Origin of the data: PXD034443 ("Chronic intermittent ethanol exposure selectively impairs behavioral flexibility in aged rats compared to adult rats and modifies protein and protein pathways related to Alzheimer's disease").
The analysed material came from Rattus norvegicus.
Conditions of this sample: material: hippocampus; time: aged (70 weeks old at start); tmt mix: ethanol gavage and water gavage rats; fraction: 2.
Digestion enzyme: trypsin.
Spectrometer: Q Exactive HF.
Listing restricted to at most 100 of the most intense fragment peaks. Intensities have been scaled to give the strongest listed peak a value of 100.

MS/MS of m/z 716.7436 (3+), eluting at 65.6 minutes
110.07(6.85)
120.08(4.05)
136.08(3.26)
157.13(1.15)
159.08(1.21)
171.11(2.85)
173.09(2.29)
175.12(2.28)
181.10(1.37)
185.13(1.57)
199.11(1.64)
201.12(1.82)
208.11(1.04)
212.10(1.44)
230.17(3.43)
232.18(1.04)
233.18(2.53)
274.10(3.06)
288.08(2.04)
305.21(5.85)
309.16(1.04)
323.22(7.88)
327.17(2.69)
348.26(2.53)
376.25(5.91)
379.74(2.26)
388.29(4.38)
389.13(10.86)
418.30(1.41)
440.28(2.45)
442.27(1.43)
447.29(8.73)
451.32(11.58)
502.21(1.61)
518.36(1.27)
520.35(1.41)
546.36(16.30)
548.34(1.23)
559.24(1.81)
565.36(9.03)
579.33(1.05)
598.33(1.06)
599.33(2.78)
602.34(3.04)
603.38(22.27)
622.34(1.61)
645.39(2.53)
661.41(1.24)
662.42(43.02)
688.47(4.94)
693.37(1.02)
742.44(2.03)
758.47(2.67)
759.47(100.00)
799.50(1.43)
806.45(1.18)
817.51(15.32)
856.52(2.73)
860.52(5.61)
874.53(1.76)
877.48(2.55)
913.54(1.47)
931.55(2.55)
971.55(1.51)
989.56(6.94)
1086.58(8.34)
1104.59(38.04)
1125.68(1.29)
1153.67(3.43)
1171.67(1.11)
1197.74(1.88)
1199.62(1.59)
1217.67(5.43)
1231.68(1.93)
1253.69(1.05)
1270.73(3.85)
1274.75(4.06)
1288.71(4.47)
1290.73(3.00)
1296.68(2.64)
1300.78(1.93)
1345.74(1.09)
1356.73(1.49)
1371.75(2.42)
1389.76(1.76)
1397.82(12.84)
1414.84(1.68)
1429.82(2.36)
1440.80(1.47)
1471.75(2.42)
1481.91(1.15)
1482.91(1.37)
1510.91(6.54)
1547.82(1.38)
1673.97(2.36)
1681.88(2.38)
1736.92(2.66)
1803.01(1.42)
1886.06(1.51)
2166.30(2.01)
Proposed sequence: [TMTpro]-AAVGLTGN[Deamidated]DIATPPNK[TMTpro]
Certainty: almost certain
Mods: a TMTpro tag on the N-terminus, deamidation on N8 and a TMTpro tag on K16
Formula: C82[13C]14H160N20[15N]4O30
Calculated mass: 2147.2083 Da
Cleavages seen: 14 of 15
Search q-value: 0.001
Protein: Microtubule-associated protein 4 (Map4, Q5M7W5)
Location: 648-663
Neutral mass: 2147.209 Da
Interpreted peaks: [(451.32, "y1"), (565.36, "y2"), (662.42, "y3"), (759.47, "y4"), (860.52, "y5"), (931.55, "y6"), (376.25, "b1"), (447.29, "b2"), (546.36, "b3"), (603.38, "b4"), (817.51, "b6"), (874.53, "b7"), (989.56, "b8"), (1104.59, "b9"), (1217.67, "b10"), (1288.71, "b11"), (1389.76, "b12"), (548.34, "y2-NH3"), (645.39, "y3-NH3"), (742.44, "y4-NH3"), (913.54, "y6-H2O"), (799.50, "b6-H2O"), (856.52, "b7-H2O"), (971.55, "b8-H2O"), (1086.58, "b9-H2O"), (1371.75, "b12-H2O"), (348.26, "a1"), (518.36, "a3"), (157.13, "int IA-CO"), (159.08, "int TG"), (171.11, "int AV"), (173.09, "int AT"), (181.10, "int TP-H2O"), (185.13, "int IA"), (199.11, "int TP"), (212.10, "int PN"), (274.10, "int TGN[Deamidated]"), (288.08, "int GN[Deamidated]D"), (309.16, "int PPN"), (389.13, "int TGN[Deamidated]D"), (305.21, "tag ion")]